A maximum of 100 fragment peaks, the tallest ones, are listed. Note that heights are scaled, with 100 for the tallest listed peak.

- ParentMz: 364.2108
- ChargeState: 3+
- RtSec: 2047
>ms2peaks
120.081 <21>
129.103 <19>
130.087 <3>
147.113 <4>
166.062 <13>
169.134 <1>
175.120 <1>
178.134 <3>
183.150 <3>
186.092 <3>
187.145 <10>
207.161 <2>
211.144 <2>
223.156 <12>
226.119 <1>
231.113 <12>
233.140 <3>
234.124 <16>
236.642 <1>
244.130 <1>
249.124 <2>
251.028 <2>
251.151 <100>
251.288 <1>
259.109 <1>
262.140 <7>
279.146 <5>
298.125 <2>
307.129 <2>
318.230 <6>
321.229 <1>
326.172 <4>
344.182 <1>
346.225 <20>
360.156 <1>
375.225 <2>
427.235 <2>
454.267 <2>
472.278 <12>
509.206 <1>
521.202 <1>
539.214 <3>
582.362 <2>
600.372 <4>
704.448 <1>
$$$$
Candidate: EFTIKPLDK
Certainty: very high, 99%
Theoretical neutral mass: 1089.6070 Da
Share of listed intensity explained: 27%
Backbone bonds with an ion: 5 of 8
Protein: Merlin (NF2, P35240)
Position in protein: 270-278
Observed mass: 1089.611 Da
Peaks accounted for: 147.113 y1; 262.140 y2; 375.225 y3; 472.278 y4; 236.642 y4(2+); 600.372 y5; 129.103 y1-H2O; 130.087 y1-NH3; 244.130 y2-H2O; 454.267 y4-H2O; 582.362 y5-H2O; 259.109 b2-H2O; 360.156 b3-H2O; 249.124 a2; 326.172 int(PLD); 120.081 F immonium

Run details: Source organism: Homo sapiens. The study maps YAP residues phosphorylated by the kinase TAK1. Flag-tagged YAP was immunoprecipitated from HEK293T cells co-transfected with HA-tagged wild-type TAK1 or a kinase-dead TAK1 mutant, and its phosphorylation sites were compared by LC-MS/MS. Conditions of this sample: strain: HEK293T; material: cells; genotype: Flag-YAP with HA-TAK1 overexpression; extract: anti-Flag immunoprecipitate (YAP). Proteins were cut into peptides with trypsin. Which instrument and fragmentation? LTQ Orbitrap Elite and HCD.